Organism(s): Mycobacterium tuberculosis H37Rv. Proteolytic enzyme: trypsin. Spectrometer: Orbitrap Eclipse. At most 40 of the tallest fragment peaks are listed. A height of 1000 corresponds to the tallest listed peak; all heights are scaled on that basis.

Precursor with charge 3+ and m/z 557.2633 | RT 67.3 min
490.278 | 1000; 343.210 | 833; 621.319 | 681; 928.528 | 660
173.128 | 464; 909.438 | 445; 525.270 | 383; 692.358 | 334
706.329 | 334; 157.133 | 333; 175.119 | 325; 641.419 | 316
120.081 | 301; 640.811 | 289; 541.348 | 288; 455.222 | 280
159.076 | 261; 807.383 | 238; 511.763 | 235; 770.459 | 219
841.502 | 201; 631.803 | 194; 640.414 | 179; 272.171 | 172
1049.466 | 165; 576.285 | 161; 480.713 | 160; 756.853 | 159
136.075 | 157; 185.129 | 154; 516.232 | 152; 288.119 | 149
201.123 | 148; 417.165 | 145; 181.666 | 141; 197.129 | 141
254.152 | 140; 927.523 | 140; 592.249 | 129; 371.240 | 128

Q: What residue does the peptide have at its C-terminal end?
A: Arginine, R.

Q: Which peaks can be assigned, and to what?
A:
m/z 175.12: y1 +R
m/z 343.21: y3 +PA
m/z 490.28: y4 +F
m/z 621.32: y5 +M
m/z 692.36: y6 +A
m/z 807.38: y7 +D
m/z 592.25: b5
m/z 1049.47: b10
m/z 480.71: b9-H2O++
m/z 516.23: b10-H2O++
m/z 288.12: int(TDA)
m/z 120.08: F immonium

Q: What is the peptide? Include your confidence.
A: {"QDHPNIGTDAMFPAR": 0.99}
Apparently also in the isolation window: ALSAEVAVVPR [z=2] - b2 185.13, y2 272.17, y3 371.24, y5 541.35, y6 640.41, y9 927.52